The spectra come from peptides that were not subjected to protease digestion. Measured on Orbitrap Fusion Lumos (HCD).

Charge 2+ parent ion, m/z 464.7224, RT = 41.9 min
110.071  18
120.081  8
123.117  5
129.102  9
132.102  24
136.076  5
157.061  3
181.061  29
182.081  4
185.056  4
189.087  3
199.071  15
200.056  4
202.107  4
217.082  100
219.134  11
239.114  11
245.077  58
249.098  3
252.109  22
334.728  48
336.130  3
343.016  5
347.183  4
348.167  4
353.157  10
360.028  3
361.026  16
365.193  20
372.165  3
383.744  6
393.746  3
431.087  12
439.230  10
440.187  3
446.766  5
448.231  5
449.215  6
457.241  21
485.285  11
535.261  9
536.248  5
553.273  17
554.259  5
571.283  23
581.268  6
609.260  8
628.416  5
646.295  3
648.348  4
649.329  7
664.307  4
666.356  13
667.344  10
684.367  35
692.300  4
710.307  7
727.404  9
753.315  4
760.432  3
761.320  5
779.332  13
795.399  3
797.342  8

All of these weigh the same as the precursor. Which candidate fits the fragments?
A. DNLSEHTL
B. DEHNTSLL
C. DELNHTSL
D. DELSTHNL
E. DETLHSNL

It is C, DELNHTSL. Matched b and y ions stand at 2 for A, 4 for B, 9 for C, 5 for D and 4 for E.

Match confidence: secure, 99%
What each peak is:
110.07	imm(H)
132.10	y1
189.09	int. TS
217.08	a2
219.13	y2
239.11	int. HT
245.08	b2
252.11	int. NH
353.16	int. NHT
365.19	int. LNH
439.23	y4-18
440.19	int. NHTS
457.24	y4
553.27	y5-18
554.26	y5-17
571.28	y5
581.27	a5
609.26	b5
666.36	y6-18
667.34	y6-17
684.37	y6
692.30	b6-18
710.31	b6
779.33	b7-18
795.40	y7-18
797.34	b7